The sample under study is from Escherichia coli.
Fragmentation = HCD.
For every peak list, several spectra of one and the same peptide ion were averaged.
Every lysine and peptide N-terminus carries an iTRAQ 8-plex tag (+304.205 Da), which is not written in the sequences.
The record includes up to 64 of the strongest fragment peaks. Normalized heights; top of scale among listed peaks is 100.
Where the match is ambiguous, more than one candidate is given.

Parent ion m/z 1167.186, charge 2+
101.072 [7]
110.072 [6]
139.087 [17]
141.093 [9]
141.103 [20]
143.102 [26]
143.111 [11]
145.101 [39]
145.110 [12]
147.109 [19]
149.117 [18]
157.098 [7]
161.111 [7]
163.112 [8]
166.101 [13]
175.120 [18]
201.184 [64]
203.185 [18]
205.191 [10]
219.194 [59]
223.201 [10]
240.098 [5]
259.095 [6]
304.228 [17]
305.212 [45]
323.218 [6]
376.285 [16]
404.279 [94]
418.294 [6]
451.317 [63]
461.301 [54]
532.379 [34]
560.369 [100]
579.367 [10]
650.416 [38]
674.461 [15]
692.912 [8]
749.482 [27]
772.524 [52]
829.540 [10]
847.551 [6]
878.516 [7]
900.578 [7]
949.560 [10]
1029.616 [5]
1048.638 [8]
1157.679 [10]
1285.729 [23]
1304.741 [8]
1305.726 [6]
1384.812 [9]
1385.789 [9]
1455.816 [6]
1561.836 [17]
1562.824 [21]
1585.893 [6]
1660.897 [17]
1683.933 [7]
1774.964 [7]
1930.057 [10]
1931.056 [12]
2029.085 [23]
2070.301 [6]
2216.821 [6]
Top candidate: VGVIVGAEQQVAEVAQK
Est. probability: 99%
Mods: only the fixed ones | Formula: C89[13C]14H177N27[15N]2O31
Peaks accounted for:
101.072,imm(Q)
157.098,int(GV)
305.212,whole tag
376.285,a1
404.279,b1
451.317,y1
461.301,b2
532.379,a3
560.369,b3
579.367,y2
650.416,y3
749.482,y4
772.524,b5
829.540,b6
878.516,y5
900.578,b7
949.560,y6
1029.616,b8
1048.638,y7
1157.679,b9
1285.729,b10
1304.741,y9
1305.726,y9 13C
1384.812,b11
1455.816,b12
1561.836,y12
1562.824,y12 13C
1660.897,y13
1683.933,b14
1930.057,y16
1931.056,y16 13C